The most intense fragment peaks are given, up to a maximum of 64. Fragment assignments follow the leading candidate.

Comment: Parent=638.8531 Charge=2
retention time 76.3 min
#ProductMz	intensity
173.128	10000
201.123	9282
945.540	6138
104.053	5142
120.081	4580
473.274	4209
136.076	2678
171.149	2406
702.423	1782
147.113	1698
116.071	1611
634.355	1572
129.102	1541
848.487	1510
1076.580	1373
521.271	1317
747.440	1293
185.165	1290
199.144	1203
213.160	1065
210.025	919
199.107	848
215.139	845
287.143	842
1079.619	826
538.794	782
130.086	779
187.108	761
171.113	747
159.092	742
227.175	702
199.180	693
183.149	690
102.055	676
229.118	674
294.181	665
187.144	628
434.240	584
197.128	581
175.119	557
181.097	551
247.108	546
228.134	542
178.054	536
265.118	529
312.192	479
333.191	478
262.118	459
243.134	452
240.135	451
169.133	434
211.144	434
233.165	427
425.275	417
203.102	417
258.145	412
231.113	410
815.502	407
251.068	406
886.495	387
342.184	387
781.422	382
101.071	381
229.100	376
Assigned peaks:
ion	m/z
y1 +K	147.113
y2 +W	333.191
y3 +T	434.240
y4 +S	521.271
y5 +L	634.355
y6 +I	747.440
y7 +T	848.487
y8 +P	945.540
y8^2	473.274
y9 +M	1076.580
y9^2	538.794
b2 +SI	201.123
y1-H2O	129.102
y1-NH3	130.086
a2	173.128
int(PT-CO)	171.113
int(PT-H2O)	181.097
int(TI-CO)	187.144
int(TI-H2O)	197.128
int(PT)	199.107
int(IL-CO)	199.180
int(TI)	215.139
int(IL)	227.175
int(MP)	229.100
int(PTI-H2O)	294.181
int(PTI)	312.192
int(IMP)	342.184
int(PTIL)	425.275
imm(M)	104.053
imm(W)	159.092
Likeliest peptide: SIMPTILSTWK [0.99]
Elemental formula: C59H97N13O16S
Calculated mass: 1275.6897 Da
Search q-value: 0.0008
Measured neutral mass: 1275.692 Da
Stretches of unproven order: S1-I2

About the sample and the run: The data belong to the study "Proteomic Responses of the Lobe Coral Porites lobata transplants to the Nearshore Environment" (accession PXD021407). Species: Porites lobata. Sample details: material: coral fragment; extract: host S9 post-mitochondrial protein fraction, tryptic digest. Proteins were subjected to digestion with trypsin. Instrument = Q Exactive; fragmentation = HCD.